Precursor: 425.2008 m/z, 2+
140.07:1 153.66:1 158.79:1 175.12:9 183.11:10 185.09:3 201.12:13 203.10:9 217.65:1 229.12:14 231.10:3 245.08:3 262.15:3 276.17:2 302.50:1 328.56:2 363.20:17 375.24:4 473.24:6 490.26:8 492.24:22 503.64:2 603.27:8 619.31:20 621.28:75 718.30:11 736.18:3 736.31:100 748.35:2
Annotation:
175.12  y1 +R
262.15  y2 +S
363.20  y3 +T
492.24  y4 +E
621.28  y5 +E
736.31  y6 +D
229.12  b2 +LD
603.27  y5-H2O
718.30  y6-H2O
201.12  a2
203.10  int. ET-CO
231.10  int. ET
245.08  int. DE
Top candidate: LDEETSR (prob. 0.99)
Mods: none | Formula: C33H56N10O16 | Monoisotopic mass: 848.3876 Da | Mass error: -0.6 ppm | Matched intensity: 81% | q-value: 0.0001 | Source protein: Plectin (PLEC, Q15149) | Residues: 3300-3306 | Taxon: Homo sapiens | Precursor neutral mass: 848.387 Da | Cleavage: one end was not made by the enzyme | Order not shown by the fragments: none

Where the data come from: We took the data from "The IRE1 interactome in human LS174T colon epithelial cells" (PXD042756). The sample material stems from Homo sapiens. Sample conditions: strain: LS174T; material: colon epithelial cell line. Digest: trypsin. Tandem mass spectra were obtained on Q Exactive. Peaks come from MaxQuant's processed lists, in which most multiply charged fragments are given as 1+.